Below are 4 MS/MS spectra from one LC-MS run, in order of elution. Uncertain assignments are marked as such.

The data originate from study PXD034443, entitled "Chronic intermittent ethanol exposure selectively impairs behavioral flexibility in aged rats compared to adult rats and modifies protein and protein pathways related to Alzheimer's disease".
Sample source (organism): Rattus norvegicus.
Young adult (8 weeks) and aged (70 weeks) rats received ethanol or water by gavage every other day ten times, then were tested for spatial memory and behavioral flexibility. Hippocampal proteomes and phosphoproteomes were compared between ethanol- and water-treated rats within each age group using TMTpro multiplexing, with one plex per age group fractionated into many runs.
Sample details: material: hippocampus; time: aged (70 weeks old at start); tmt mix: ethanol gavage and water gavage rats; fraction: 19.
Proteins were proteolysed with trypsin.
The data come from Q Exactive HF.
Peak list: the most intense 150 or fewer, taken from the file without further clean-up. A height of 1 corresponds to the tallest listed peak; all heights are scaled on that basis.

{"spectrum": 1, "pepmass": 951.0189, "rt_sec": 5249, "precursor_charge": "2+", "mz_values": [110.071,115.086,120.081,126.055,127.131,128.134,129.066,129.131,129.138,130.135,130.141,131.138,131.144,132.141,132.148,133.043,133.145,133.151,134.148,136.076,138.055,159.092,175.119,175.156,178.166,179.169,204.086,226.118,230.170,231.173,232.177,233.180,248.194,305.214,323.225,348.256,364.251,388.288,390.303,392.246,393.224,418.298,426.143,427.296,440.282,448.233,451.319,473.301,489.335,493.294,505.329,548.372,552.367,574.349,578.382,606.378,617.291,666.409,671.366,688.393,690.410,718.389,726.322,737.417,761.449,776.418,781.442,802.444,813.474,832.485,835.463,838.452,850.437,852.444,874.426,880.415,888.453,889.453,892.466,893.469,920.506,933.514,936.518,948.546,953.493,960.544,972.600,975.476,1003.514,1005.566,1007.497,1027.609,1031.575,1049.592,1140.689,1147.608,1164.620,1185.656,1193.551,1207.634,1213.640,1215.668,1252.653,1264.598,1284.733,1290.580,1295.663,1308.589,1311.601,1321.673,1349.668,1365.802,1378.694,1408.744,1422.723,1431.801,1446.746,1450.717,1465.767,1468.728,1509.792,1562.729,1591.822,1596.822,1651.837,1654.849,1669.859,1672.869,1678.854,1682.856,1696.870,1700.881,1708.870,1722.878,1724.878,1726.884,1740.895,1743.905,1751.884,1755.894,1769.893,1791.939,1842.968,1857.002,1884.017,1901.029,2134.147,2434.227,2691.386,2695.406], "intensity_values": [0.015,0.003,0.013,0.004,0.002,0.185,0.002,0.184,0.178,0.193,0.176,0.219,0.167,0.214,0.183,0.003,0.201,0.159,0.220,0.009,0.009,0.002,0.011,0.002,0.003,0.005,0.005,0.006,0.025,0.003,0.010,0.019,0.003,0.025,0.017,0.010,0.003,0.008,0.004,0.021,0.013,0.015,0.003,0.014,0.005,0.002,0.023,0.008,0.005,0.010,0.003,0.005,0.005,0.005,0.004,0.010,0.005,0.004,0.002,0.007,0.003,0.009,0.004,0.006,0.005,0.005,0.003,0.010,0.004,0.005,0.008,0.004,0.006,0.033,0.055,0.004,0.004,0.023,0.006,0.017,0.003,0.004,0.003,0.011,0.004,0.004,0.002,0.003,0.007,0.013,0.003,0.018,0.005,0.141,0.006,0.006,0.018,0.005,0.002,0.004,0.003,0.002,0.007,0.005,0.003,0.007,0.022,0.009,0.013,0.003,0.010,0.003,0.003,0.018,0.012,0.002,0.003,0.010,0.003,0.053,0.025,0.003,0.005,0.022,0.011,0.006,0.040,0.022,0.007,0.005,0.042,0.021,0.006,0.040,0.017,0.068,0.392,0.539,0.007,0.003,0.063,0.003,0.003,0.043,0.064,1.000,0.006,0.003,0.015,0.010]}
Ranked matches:
- (+304.21)-STLMDTLFNTK(+304.21) + a sodium ion in place of a proton (+21.982 Da) (site open), 0.40
Fragment ions:
1901.029 prec
134.148 reporter ion
131.138 reporter ion
132.141 reporter ion
133.145 reporter ion
130.135 reporter ion
128.134 reporter ion
129.131 reporter ion
132.148 reporter ion
129.138 reporter ion
130.141 reporter ion
131.144 reporter ion
133.151 reporter ion
874.426 b5
305.214 cleaved tag
1509.792 y10
451.319 y1
1295.663 y8
392.246 b1
1408.744 y9
1027.609 y6
1164.620 y7
120.081 immonium F
1422.723 a10
606.378 b3
493.294 b2
1450.717 b10
1349.668 b9
737.417 b4
552.367 y2
578.382 a3
666.409 y3
813.474 y4
1321.673 a9
364.251 a1
975.476 b6
127.131 reporter ion

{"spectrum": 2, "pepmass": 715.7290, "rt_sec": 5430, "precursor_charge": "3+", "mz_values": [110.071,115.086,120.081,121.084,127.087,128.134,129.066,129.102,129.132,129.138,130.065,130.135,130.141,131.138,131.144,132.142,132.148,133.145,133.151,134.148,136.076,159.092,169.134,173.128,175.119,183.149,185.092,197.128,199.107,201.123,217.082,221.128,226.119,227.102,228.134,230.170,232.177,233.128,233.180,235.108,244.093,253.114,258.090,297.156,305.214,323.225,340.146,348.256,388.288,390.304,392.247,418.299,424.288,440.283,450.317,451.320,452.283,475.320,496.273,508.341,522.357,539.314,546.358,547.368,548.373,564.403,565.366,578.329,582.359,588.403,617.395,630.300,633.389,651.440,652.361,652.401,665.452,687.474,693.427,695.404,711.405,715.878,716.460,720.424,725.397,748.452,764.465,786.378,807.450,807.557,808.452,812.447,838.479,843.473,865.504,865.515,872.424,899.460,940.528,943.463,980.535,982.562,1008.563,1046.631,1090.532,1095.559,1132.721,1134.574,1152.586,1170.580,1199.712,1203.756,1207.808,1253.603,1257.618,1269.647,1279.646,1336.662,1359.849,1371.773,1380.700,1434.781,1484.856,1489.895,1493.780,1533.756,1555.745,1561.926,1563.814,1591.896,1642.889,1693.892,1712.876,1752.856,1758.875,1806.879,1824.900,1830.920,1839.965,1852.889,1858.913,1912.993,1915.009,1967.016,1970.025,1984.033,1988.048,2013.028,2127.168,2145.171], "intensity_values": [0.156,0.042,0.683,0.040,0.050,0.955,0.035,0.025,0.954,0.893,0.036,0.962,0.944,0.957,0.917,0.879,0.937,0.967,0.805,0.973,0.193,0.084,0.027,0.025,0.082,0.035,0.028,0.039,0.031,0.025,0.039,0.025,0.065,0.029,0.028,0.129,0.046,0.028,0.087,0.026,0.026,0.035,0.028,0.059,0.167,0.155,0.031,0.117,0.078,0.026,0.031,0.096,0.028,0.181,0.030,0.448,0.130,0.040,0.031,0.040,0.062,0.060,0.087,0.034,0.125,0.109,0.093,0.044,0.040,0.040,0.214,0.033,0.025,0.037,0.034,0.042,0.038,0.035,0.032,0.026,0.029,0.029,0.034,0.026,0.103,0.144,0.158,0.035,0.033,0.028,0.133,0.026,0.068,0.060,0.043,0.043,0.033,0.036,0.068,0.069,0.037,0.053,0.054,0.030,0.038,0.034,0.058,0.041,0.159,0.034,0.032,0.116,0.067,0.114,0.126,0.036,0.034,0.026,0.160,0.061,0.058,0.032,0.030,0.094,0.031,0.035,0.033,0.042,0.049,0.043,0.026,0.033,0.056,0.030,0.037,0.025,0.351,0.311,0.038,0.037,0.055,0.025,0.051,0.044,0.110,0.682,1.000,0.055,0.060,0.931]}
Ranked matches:
- (+304.21)-FSLLTASSSITEMK(+304.21) and a sodium ion in place of a proton (+21.982 Da), position not fixed by the fragments, 0.30
Fragment ions:
134.148 reporter ion
133.145 reporter ion
130.135 reporter ion
131.138 reporter ion
128.134 reporter ion
129.132 reporter ion
130.141 reporter ion
132.148 reporter ion
2145.171 prec
131.144 reporter ion
129.138 reporter ion
132.142 reporter ion
133.151 reporter ion
120.081 immonium F
451.320 y1
305.214 cleaved tag
452.283 b1
539.314 b2
1380.700 y10
1563.814 b12
652.401 b3
121.084 immonium F iso1
582.359 y2
1279.646 y9
1693.892 y13
1493.780 y11
424.288 a1

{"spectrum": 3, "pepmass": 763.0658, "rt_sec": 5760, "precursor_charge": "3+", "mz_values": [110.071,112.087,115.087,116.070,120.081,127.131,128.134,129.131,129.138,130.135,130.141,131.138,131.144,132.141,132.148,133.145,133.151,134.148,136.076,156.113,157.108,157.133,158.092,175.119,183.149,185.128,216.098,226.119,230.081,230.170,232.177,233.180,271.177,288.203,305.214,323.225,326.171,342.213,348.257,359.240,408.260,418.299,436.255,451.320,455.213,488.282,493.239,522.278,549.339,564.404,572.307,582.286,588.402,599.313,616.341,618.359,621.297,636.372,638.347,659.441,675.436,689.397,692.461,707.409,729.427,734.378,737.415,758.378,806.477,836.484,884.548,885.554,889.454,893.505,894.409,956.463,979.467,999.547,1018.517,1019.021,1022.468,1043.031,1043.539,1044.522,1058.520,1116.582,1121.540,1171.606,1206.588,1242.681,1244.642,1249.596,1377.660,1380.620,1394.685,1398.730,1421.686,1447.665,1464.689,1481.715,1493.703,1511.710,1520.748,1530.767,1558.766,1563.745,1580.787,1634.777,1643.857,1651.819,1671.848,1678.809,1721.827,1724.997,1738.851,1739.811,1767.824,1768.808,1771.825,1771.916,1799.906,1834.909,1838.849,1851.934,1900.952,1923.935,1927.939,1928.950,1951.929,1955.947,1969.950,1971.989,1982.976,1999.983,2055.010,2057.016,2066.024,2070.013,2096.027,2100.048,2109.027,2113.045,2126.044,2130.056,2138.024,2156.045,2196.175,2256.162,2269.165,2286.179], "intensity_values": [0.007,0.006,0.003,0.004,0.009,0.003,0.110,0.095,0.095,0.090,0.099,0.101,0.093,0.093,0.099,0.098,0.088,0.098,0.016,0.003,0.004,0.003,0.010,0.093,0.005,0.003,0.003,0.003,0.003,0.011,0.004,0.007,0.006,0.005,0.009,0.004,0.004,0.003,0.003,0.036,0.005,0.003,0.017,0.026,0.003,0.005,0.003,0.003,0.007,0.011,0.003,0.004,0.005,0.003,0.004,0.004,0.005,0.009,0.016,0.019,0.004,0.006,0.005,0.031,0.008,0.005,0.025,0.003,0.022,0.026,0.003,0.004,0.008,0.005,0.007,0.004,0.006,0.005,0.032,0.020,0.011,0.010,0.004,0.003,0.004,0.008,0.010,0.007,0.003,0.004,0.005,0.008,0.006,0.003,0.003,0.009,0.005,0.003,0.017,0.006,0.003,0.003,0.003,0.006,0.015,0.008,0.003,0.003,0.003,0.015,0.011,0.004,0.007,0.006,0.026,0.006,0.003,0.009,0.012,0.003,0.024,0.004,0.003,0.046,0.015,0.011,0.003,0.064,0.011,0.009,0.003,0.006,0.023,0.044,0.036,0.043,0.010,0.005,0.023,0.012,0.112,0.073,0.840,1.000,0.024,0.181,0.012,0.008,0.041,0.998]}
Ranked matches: none found

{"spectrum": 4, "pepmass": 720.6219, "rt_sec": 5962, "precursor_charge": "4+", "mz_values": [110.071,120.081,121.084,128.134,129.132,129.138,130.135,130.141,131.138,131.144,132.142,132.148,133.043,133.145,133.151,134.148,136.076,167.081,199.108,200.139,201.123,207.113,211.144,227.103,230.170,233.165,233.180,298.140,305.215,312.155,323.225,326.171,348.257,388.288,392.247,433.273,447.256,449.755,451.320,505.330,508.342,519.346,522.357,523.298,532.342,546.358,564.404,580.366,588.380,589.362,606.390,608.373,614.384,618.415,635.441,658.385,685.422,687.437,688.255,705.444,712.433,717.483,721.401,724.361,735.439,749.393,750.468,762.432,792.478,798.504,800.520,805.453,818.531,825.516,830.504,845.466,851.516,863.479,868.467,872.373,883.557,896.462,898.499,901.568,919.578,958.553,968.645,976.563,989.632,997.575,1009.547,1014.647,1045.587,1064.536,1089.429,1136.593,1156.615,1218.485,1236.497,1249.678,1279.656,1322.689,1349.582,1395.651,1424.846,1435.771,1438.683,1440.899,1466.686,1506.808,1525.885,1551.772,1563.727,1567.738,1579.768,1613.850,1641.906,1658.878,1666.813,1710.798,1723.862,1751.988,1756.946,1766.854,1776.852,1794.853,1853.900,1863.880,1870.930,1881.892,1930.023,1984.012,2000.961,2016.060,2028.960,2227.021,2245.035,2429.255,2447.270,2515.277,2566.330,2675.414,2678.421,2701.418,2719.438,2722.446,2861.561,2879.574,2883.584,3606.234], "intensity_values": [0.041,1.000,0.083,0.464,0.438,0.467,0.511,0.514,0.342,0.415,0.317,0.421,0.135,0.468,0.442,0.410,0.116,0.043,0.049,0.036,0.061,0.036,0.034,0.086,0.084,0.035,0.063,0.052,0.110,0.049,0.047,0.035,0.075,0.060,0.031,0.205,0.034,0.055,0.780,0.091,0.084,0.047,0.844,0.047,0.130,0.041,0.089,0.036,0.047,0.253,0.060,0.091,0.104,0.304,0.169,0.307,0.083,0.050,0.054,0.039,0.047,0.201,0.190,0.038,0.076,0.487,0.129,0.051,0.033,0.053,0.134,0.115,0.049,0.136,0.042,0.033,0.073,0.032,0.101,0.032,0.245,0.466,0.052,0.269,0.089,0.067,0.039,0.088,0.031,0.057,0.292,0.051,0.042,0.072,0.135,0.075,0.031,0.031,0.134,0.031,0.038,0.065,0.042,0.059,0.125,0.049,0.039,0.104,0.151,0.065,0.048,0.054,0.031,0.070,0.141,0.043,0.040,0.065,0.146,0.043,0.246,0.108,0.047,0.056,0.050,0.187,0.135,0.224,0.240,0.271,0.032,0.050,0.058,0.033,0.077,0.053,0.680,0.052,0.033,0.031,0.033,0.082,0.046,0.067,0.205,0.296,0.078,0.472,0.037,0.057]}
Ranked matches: no peptide assigned